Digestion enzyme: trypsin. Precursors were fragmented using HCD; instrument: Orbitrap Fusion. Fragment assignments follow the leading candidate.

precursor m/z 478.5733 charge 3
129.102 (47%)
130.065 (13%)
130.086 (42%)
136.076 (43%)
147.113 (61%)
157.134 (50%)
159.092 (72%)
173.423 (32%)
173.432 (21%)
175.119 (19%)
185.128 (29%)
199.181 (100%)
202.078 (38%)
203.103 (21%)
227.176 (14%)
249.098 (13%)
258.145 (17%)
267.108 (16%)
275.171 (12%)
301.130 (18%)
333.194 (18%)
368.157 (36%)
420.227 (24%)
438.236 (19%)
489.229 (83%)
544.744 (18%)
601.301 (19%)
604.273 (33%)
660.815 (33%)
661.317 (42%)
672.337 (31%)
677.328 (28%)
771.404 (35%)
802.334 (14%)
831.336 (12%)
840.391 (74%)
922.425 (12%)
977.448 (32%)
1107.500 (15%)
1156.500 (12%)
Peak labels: 129.10 y_1-H2O, 130.09 y_1-NH3, 136.08 imm Y, 147.11 y_1, 159.09 imm W, 199.18 a_2, 227.18 b_2, 249.10 int(EH-H2O), 267.11 int(EH), 301.13 int(HY), 333.19 y_2, 368.16 int(TEH), 420.23 y_3, 489.23 y_7++, 544.74 y_8-H2O++, 604.27 y_9++, 660.82 y_10++, 661.32 y_10++ isotope, 677.33 y_5, 840.39 y_6, 977.45 y_7
Proposed peptides:
1. LLTEHYEQSWK 99%
Modifications: none; Elemental formula: C66H96N16O20; Monoisotopic mass: 1432.6987 Da; Precursor mass error: -0.4 ppm; Order taken from the database: T3-E4, E7-Q8